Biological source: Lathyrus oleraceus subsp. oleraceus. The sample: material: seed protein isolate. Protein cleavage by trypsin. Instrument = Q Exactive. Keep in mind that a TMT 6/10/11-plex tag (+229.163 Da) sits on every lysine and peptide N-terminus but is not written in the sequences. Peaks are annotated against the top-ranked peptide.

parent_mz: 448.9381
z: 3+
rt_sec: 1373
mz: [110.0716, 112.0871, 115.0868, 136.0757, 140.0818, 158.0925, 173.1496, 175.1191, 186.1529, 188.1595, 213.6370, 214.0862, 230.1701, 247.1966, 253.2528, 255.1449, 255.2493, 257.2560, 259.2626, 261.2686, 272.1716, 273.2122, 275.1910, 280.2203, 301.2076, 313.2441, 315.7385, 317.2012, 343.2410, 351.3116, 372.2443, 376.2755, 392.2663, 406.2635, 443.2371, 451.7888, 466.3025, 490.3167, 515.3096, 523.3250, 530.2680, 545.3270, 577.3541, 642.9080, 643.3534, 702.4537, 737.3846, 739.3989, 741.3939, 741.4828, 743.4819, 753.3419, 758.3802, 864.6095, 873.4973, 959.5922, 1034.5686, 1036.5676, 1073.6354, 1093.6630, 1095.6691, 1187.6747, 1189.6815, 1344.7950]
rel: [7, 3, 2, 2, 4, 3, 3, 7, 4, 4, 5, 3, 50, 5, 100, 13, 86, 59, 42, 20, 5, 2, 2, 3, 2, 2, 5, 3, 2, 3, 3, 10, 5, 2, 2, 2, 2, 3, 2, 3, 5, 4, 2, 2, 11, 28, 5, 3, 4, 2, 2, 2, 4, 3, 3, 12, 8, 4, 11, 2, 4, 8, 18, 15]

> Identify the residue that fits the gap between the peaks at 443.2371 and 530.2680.
Subtraction gives 87.0309, which matches the residue mass of serine (S) (87.0320).

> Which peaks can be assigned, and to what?
175.1191 -> y1, 272.1716 -> y2, 443.2371 -> y4, 530.2680 -> y5, 643.3534 -> y6, 758.3802 -> y7, 702.4537 -> b2, 451.7888 -> b4^2, 959.5922 -> b5, 1073.6354 -> b6, 158.0925 -> y1-NH3, 255.1449 -> y2-NH3, 1344.7950 -> precursor, 112.0871 -> immonium R-NH3, 230.1701 -> intact tag

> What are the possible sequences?
KDISGNPR 99%

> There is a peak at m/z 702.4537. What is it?
m/z 702.4537 represents b2, namely the first 2 residues (KD), charge 1+.

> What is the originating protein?
70-kilodalton heat shock protein (KIW84_035566, A0A9D5B0W0, Pisum sativum), residues 257 to 264; the same sequence is also encoded elsewhere (other genes: 18).